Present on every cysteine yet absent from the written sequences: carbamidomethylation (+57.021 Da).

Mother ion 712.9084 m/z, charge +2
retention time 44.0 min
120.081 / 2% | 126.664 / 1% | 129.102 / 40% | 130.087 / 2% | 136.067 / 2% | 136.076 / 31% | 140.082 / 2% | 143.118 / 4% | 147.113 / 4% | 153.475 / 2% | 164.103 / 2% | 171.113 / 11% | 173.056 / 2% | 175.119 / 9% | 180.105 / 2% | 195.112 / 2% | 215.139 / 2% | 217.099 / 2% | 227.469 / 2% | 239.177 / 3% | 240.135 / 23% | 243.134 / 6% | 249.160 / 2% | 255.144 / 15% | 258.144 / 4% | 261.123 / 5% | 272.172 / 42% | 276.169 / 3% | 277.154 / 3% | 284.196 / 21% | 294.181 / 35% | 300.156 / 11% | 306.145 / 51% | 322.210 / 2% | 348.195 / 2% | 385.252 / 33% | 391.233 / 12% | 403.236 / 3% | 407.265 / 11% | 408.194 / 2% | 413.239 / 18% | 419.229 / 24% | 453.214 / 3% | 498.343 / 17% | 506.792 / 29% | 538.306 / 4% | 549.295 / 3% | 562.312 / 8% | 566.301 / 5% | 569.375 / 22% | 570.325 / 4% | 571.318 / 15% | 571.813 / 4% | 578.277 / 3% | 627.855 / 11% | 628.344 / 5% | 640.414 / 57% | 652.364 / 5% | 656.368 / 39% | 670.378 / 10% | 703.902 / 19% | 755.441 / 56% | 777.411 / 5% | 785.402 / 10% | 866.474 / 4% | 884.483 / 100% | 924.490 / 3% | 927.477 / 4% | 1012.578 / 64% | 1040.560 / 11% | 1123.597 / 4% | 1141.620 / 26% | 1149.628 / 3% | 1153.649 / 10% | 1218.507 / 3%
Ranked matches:
- LGLEKEDAALLPR | confident, 99%
Modifications: none
Formula: C63H109N17O20
Calculated mass: 1423.8035 Da
Matched intensity: 70%
Backbone bonds with an ion: 12 of 12
Measured neutral mass: 1423.802 Da
Peaks accounted for:
  884.483 y8
  1012.578 y9
  640.414 y6
  755.441 y7
  272.172 y2
  656.368 y12^2
  385.252 y3
  506.792 y9^2
  1141.620 y10
  240.135 int(EK-H2O)
  569.375 y5
  284.196 b3
  703.902 precursor-H2O^2
  413.239 b4
  498.343 y4
  571.318 y10^2
  255.144 y2-NH3
  1040.560 b10
  627.855 y11^2
  300.156 int(GLE)
  171.113 b2
  1153.649 b11
  670.378 b6
  785.402 b7
  175.119 y1
  562.312 y10-H2O^2
  243.134 int(LE)
  652.364 b6-H2O
  258.144 int(EK)
  927.477 b9
  866.474 y8-H2O
  143.118 a2
  215.139 int(LE-CO)

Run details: The sample was taken from Homo sapiens. The spectra were recorded with HCD fragmentation.